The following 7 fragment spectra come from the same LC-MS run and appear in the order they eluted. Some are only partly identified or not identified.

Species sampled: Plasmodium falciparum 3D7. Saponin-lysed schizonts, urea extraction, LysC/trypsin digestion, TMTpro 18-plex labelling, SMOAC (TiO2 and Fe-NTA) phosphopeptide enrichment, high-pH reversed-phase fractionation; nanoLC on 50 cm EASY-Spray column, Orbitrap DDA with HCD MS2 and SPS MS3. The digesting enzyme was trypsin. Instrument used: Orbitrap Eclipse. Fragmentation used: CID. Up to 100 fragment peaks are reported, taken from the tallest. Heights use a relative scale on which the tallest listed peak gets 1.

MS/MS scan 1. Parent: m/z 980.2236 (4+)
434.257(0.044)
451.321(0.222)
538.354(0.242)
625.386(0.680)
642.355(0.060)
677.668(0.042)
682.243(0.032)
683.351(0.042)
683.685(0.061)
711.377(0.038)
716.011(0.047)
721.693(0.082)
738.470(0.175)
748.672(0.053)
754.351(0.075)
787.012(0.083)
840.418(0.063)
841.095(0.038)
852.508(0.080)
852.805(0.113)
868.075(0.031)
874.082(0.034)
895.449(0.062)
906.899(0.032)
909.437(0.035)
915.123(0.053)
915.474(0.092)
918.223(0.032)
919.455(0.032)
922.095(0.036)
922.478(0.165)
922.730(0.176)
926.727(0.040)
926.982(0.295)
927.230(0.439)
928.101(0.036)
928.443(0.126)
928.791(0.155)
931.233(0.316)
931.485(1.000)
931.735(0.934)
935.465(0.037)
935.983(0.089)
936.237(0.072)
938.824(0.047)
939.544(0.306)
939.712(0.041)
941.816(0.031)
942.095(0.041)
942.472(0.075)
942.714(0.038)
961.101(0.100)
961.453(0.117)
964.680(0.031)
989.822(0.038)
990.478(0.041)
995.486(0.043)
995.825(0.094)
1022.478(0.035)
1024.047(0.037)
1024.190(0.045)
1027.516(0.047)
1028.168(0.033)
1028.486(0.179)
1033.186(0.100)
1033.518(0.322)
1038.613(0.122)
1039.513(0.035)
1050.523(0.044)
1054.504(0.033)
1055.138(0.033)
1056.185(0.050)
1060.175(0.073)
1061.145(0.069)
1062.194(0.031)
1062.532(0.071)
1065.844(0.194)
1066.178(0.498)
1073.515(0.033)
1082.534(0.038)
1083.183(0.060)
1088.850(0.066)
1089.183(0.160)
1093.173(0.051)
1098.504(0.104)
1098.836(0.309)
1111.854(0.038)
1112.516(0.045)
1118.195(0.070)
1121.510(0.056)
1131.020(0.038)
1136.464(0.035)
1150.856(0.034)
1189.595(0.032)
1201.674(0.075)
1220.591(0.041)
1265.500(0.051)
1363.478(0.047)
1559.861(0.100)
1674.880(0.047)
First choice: (+304.21)-EAHS(+79.97)ES(+79.97)EEPVHK(+304.21)N(+0.98)DGSTLYVSNLSSK(+304.21) - 80% or (+304.21)-EAHS(+79.97)ES(+79.97)EEPVHK(+304.21)NDGSTLYVSNLSSK(+304.21) isolated at M+1 - 10%
The extra dalton could be deamidation or an isotope peak.
Peak annotations, assuming the first:
- y1+, 451.321
- y2+, 538.354
- y3+, 625.386
- y4+, 738.470
- y5+, 852.508
- y6+, 939.544
- y7+, 1038.613
- y8+, 1201.674
- y12+, 1559.861
- y13+, 1674.880
- b1+, 434.257
- b3+, 642.355
- b8+, 1363.478
- b8++, 682.243
- b13+++, 748.672
- b14+++, 787.012
- b23+++, 1098.504
- b4-H3PO4+, 711.377
- b5-H3PO4+, 840.418
- b7-H3PO4+, 1136.464
- b8-H3PO4+, 1265.500
- b13-H3PO4++, 1073.515
- b14-H3PO4++, 1131.020
- b23+++ iso1, 1098.836

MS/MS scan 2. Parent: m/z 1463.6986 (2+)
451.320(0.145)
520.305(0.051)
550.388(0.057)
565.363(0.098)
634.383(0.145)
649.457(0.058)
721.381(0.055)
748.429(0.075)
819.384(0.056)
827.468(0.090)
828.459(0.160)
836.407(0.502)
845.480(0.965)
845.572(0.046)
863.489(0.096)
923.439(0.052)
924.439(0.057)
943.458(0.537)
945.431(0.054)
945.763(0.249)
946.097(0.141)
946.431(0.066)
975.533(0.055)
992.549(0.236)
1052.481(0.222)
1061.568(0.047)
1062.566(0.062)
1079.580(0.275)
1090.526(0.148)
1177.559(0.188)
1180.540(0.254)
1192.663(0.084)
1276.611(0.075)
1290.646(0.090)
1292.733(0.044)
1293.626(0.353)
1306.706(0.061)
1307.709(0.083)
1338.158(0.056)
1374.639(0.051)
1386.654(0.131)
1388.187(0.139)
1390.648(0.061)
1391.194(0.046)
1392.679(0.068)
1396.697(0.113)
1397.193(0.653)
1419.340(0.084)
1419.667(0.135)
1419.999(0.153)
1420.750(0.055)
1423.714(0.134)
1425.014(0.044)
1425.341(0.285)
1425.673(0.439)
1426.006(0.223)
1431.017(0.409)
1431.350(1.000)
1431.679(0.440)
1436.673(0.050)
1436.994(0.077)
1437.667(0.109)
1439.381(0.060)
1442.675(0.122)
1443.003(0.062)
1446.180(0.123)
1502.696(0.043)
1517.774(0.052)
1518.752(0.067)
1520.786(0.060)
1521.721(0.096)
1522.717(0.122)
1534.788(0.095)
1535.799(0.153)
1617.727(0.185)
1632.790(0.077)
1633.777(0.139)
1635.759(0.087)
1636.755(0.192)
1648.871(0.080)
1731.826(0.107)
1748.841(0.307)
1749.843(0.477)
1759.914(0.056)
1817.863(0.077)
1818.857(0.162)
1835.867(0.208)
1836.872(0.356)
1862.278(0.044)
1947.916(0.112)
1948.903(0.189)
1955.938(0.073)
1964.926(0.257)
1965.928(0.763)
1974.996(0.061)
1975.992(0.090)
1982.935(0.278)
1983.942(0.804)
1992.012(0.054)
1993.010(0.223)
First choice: (+304.21)-NTSNDSEQINNNLSFPNS(+79.97)NK(+304.21) isolated at M+1 - 99%
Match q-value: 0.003; From protein: Uncharacterized protein (PF3D7_0822900, Q8IB63); Position in protein: 1015-1034; Organism: Plasmodium falciparum
Peak annotations:
- y1+, 451.320
- y2+, 565.363
- y5+, 943.458
- y6+, 1090.526
- y7+, 1177.559
- y8+, 1290.646
- b2+, 520.305
- b4+, 721.381
- b5+, 836.407
- b6+, 923.439
- b7+, 1052.481
- b8+, 1180.540
- b9+, 1293.626
- b11+, 1521.721
- b12+, 1635.759
- b13+, 1748.841
- b14+, 1835.867
- b15+, 1982.935
- y3-H3PO4+, 634.383
- y4-H3PO4+, 748.429
- y5-H3PO4+, 845.480
- y6-H3PO4+, 992.549
- y7-H3PO4+, 1079.580
- y8-H3PO4+, 1192.663
- y9-H3PO4+, 1306.706
- y10-H3PO4+, 1420.750
- y11-H3PO4+, 1534.788
- y15-H3PO4+, 1992.012
- b5-NH3+, 819.384
- b10-NH3+, 1390.648
- b13-NH3+, 1731.826
- b14-H2O+, 1817.863
- b14-NH3+, 1818.857
- b15-H2O+, 1964.926
- b15-NH3+, 1965.928
- b6+ iso1, 924.439
- y9-H3PO4+ iso1, 1307.709
- b11+ iso1, 1522.717
- y11-H3PO4+ iso1, 1535.799
- b12+ iso1, 1636.755
- b13+ iso1, 1749.843
- b14+ iso1, 1836.872
- b15+ iso1, 1983.942
- y15-H3PO4+ iso1, 1993.010

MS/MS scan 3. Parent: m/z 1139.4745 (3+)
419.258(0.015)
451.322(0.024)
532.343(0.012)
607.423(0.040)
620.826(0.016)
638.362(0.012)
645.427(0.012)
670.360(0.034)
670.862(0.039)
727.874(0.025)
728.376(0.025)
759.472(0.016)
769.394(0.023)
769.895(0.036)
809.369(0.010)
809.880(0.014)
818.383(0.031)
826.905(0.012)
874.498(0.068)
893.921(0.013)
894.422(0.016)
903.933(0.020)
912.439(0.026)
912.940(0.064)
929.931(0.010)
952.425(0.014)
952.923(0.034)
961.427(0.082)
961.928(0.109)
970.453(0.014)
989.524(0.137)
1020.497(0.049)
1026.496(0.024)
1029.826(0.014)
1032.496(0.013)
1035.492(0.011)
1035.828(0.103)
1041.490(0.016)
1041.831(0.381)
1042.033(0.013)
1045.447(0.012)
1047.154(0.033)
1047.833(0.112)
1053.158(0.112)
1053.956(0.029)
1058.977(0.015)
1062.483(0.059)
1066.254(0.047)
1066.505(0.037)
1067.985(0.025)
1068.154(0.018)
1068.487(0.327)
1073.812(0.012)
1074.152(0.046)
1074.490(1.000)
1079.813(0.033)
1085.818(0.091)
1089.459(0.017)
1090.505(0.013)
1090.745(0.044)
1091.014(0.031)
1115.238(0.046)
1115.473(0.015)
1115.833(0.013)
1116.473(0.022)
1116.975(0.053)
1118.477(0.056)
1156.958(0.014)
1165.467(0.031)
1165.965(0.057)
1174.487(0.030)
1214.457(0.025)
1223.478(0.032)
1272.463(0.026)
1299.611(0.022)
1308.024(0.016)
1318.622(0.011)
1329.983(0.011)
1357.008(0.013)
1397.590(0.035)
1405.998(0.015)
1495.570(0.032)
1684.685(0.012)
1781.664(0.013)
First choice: (+304.21)-NILNDDGS(+79.97)S(+79.97)DGNDT(+79.97)DVHSM(+15.99)FDRK(+304.21) - 95%
Precursor mass error: +1.6 ppm; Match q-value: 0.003; From protein: cAMP-dependent protein kinase regulatory subunit (PF3D7_1223100, Q7KQK0); Position in protein: 106-128; Organism: Plasmodium falciparum
Peak annotations:
- y1+, 451.322
- y2+, 607.423
- y7++, 620.826
- y8++, 670.360
- y9++, 727.874
- y10++, 818.383
- y13++, 961.427
- y17++, 1214.457
- b1+, 419.258
- b2+, 532.343
- b3+, 645.427
- b4+, 759.472
- b5+, 874.498
- b6+, 989.524
- b10+, 1495.570
- b13+, 1781.664
- y8-CH4SO++, 638.362
- y10-H3PO4++, 769.394
- y10-H2O++, 809.369
- y11-H3PO4++, 826.905
- y13-H3PO4++, 912.439
- y13-H2O++, 952.425
- y13-NH3++, 952.923
- y17-H3PO4++, 1165.467
- b10-H3PO4+, 1397.590
- y8++ iso1, 670.862
- y9++ iso1, 728.376
- y10-H3PO4++ iso1, 769.895
- y13++ iso1, 961.928
- y17-H3PO4++ iso1, 1165.965

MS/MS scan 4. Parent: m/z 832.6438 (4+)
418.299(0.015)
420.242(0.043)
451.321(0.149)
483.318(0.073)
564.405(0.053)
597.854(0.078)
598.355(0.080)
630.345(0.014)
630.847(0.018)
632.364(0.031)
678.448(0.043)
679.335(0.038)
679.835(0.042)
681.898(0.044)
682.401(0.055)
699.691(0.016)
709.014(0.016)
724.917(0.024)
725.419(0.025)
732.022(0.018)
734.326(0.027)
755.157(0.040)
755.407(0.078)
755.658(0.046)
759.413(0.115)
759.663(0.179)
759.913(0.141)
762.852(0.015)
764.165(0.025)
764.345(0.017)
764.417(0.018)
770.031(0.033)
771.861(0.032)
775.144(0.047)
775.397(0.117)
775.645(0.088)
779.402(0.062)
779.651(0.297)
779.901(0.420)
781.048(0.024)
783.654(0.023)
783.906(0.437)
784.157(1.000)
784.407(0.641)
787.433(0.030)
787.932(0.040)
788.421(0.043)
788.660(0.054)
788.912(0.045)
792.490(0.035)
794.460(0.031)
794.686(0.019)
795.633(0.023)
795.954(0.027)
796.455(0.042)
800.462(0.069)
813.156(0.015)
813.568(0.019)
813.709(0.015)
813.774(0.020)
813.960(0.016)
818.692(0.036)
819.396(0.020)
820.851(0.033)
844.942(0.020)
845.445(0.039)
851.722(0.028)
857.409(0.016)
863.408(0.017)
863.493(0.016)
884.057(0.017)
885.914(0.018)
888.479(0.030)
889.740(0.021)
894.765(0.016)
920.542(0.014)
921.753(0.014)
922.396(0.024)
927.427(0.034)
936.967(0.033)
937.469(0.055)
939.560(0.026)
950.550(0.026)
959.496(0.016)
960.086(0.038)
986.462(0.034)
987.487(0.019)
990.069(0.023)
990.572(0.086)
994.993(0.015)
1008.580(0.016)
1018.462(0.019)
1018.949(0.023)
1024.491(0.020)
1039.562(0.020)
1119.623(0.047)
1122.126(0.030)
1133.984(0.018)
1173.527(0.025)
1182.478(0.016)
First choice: (+304.21)-IK(+304.21)DNDS(+79.97)VIDS(+79.97)DNHS(+79.97)FNNLK(+304.21) - 90%
Precursor mass error: +0.5 ppm; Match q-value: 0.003; From protein: Uncharacterized protein (PF3D7_1207000, Q8I5X5); Position in protein: 146-164; Organism: Plasmodium falciparum
Peak annotations:
- y1+, 451.321
- y2+, 564.405
- y3+, 678.448
- y4+, 792.490
- y5+, 939.560
- y8++, 679.335
- b1+, 418.299
- b3++, 483.318
- b5++, 597.854
- b8++, 787.433
- b9++, 844.942
- y6-H3PO4+, 1008.580
- y8-H3PO4++, 630.345
- b6-H3PO4++, 632.364
- b7-H3PO4++, 681.898
- b9-H3PO4++, 795.954
- b11-H3PO4++, 936.967
- b5++ iso1, 598.355
- y8-H3PO4++ iso1, 630.847
- y8++ iso1, 679.835
- b7-H3PO4++ iso1, 682.401
- b8++ iso1, 787.932
- b9-H3PO4++ iso1, 796.455
- b9++ iso1, 845.445
- b11-H3PO4++ iso1, 937.469

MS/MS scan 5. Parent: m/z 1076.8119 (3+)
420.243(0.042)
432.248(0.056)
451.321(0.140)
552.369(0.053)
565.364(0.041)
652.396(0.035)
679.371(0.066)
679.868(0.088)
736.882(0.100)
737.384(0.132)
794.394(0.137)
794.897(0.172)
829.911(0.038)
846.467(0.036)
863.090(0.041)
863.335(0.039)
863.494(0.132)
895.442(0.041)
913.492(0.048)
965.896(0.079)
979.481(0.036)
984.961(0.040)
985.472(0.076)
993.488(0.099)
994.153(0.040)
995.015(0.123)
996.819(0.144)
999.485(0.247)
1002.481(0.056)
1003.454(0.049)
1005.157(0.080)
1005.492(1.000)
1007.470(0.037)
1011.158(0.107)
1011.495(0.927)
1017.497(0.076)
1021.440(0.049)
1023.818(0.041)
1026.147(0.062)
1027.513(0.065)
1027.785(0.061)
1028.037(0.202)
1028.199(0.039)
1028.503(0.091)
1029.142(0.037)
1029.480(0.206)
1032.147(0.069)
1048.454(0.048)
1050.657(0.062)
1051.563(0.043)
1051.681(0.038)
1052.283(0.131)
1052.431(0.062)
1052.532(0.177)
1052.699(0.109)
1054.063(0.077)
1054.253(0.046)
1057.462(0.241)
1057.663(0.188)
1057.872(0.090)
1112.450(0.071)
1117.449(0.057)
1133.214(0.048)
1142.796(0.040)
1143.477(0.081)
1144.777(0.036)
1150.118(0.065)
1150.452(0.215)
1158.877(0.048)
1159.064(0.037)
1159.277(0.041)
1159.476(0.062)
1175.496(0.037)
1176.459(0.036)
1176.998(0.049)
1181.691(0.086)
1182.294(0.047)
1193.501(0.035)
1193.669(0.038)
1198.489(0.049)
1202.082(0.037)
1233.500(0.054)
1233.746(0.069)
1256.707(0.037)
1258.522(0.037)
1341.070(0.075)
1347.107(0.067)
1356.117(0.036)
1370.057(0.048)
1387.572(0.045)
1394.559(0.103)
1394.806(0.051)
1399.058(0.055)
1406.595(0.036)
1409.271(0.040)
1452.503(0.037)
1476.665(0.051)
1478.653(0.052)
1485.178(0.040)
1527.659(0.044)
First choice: (+304.21)-DNFK(+304.21)EDDDS(+79.97)TLDTS(+79.97)NNVMLER isolated at M+2 - 30% or (+304.21)-DNFK(+304.21)EDDDS(+79.97)TLDT(+79.97)SNNVMLER isolated at M+2 - 15% or (+304.21)-DNFK(+304.21)EDDDST(+79.97)LDTS(+79.97)NNVMLER isolated at M+2 - 15% or (+304.21)-DNFK(+304.21)EDDDST(+79.97)LDT(+79.97)SNNVMLER isolated at M+2 - 5%
Localization is not certain.
Peak annotations, assuming the first:
- y9+, 1143.477
- y10+, 1258.522
- b1+, 420.243
- b6++, 679.371
- b7++, 736.882
- b8++, 794.394
- b11++, 984.961
- b12-H3PO4++, 993.488
- b6++ iso1, 679.868
- b7++ iso1, 737.384
- b8++ iso1, 794.897
- b11++ iso1, 985.472

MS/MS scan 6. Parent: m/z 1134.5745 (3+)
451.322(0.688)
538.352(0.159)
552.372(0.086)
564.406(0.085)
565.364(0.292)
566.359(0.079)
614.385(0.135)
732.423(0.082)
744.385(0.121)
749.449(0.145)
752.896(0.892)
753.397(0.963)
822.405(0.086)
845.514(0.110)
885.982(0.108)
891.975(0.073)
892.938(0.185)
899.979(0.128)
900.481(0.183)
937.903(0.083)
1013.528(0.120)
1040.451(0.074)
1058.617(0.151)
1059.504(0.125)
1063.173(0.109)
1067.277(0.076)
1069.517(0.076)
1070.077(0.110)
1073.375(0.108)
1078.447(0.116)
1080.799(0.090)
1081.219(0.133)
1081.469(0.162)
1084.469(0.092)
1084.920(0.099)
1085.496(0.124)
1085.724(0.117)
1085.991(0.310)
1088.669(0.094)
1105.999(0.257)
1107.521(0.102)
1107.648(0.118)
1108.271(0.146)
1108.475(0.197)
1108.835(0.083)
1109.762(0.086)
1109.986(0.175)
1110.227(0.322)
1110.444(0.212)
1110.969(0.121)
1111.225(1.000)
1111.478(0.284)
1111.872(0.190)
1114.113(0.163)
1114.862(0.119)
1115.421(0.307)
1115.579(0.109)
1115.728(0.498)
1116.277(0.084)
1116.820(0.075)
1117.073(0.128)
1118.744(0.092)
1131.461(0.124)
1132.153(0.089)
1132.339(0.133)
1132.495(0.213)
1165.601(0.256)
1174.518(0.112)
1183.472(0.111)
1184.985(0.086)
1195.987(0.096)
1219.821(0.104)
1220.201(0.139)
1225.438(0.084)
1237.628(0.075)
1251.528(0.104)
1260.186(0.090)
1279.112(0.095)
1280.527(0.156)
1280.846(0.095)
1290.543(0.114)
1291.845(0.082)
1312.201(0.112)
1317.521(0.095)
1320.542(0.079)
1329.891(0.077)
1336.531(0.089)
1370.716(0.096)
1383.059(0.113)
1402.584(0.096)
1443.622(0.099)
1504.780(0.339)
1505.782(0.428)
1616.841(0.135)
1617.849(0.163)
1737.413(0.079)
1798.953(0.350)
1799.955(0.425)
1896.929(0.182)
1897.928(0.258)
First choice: (+304.21)-ANIELNVNTDDIS(+79.97)IPEINEEDINK(+304.21) isolated at M+1 - 75% or (+304.21)-ANIELNVNT(+79.97)DDISIPEINEEDINK(+304.21) isolated at M+1 - 15%
Localization is not certain.
Peak annotations, assuming the first:
- y1+, 451.322
- y2+, 565.364
- y7+, 1165.601
- y10+, 1504.780
- y10++, 752.896
- y11+, 1617.849
- y12++, 892.938
- y13+, 1897.928
- b4+, 732.423
- b5+, 845.514
- b7+, 1058.617
- b12+, 1616.841
- b14+, 1896.929
- y10-NH3++, 744.385
- y13-H3PO4+, 1799.955
- y13-H3PO4++, 900.481
- b10-H2O+, 1370.716
- b14-H3PO4+, 1798.953
- y10++ iso1, 753.397
- y10+ iso1, 1505.782

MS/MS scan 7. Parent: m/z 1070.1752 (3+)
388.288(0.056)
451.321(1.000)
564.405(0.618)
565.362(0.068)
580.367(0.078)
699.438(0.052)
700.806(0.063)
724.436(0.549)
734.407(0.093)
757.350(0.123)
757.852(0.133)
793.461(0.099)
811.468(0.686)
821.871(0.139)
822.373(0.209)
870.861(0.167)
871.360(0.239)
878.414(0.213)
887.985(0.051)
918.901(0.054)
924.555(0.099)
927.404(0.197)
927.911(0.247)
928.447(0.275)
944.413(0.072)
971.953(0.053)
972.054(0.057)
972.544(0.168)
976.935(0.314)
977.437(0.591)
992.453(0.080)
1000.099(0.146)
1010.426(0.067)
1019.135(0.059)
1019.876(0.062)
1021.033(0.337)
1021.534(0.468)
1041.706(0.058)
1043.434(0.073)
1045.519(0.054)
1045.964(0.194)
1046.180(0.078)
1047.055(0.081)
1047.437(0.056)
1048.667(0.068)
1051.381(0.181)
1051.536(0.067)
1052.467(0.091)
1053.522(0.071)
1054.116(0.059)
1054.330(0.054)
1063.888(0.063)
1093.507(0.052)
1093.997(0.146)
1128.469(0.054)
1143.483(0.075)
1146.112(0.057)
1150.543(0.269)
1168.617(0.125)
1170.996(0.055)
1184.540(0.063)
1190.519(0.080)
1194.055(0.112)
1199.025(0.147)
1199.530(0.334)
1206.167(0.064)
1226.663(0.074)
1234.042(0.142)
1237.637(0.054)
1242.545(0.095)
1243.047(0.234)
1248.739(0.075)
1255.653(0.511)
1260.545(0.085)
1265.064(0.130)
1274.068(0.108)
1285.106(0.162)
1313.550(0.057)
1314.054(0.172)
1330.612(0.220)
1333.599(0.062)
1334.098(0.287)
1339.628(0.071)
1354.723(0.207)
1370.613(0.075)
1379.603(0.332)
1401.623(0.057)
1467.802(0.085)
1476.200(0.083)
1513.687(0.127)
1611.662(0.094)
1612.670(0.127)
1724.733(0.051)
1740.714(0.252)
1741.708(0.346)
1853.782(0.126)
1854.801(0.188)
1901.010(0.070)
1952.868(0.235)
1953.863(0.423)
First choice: (+304.21)-SYC(+57.02)NDQSTGT(+79.97)LEIVSEDLSC(+57.02)LK(+304.21) isolated at M+1 - 70% or (+304.21)-SYC(+57.02)NDQS(+79.97)TGTLEIVSEDLSC(+57.02)LK(+304.21) isolated at M+1 - 20% or (+304.21)-SYC(+57.02)NDQST(+79.97)GTLEIVSEDLSC(+57.02)LK(+304.21) isolated at M+1 - 5%
Localization is not certain.
From protein: Hypoxanthine phosphoribosyltransferase (PF3D7_1012400, Q8IJS1); Position in protein: 115-136; Organism: Plasmodium falciparum
Peak annotations, assuming the first:
- y1+, 451.321
- y2+, 564.405
- y3+, 724.436
- y4+, 811.468
- y5+, 924.555
- y7+, 1168.617
- y8+, 1255.653
- y9+, 1354.723
- y10+, 1467.802
- y10++, 734.407
- b5+, 944.413
- b8+, 1260.545
- b11+, 1611.662
- b12+, 1740.714
- b13+, 1853.782
- b14+, 1952.868
- y4-H2O+, 793.461
- y8-H2O+, 1237.637
- b8-H2O+, 1242.545
- b11-H3PO4+, 1513.687
- b11+ iso1, 1612.670
- b12+ iso1, 1741.708
- b13+ iso1, 1854.801
- b14+ iso1, 1953.863